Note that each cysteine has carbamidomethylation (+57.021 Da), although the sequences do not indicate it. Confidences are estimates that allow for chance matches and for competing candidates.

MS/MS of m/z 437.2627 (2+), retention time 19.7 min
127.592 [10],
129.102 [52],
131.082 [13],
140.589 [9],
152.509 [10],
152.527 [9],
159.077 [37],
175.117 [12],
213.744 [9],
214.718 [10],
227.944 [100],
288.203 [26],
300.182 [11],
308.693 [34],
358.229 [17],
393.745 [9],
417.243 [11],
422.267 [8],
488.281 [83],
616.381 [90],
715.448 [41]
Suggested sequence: SAVKAELR
How sure: 99%
Elemental formula: C37H68N12O12
Explained intensity: 64%
Residues the ladder does not order: none
What each peak is: 131.08 [a2] | 159.08 [b2] | 175.12 [y1] | 288.20 [y2] | 300.18 [y5-NH3++] | 308.69 [y5++] | 358.23 [y6++] | 393.75 [y7++] | 417.24 [y3] | 488.28 [y4] | 616.38 [y5] | 715.45 [y6]

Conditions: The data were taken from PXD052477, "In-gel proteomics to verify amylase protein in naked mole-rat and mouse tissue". Species listed for the study: Mus musculus and Heterocephalus glaber. Sample details: extract: in-gel tryptic digest. Proteins were proteolysed with trypsin. Recorded with HCD fragmentation (instrument: Orbitrap Exploris 480).